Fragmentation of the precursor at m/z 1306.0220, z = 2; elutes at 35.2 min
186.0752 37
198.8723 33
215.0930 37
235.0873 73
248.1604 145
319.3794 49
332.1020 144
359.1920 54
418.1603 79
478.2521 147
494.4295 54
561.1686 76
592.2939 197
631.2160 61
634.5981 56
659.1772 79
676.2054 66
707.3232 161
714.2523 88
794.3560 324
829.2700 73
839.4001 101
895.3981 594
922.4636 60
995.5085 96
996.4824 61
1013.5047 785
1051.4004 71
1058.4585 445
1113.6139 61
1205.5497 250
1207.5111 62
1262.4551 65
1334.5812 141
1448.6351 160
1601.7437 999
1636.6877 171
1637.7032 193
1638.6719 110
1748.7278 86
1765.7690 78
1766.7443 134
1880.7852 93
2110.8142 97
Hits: {"GLC(cam)GNNDDESTNEFYTSDNTETK": "99%"}
Modified residues: carbamidomethylation on C3
Formula: C104H155N29O48S
Calculated monoisotopic mass: 2610.0300 Da
Neutral mass: 2610.029 Da
Peptide ends: one end was not made by the enzyme
Residues the ladder does not order: G1-D7, S10-T11, T20-E21, T22-K23
Fragment matches: {"248.1604": "y2", "332.1020": "int(C(cam)GN)", "359.1920": "y3-H2O", "418.1603": "int(TSDN)", "478.2521": "y4", "592.2939": "y5", "707.3232": "y6", "714.2523": "b7-NH3", "794.3560": "y7", "829.2700": "b8-NH3", "895.3981": "y8", "1058.4585": "y9", "1205.5497": "y10", "1334.5812": "y11", "1448.6351": "y12", "1636.6877": "y14", "1637.7032": "y14 iso1", "1748.7278": "y15-NH3", "1765.7690": "y15", "1880.7852": "y16"}

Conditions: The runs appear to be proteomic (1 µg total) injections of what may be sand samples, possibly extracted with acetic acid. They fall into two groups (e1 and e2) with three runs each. Digestion: trypsin. Fragmentation method: HCD.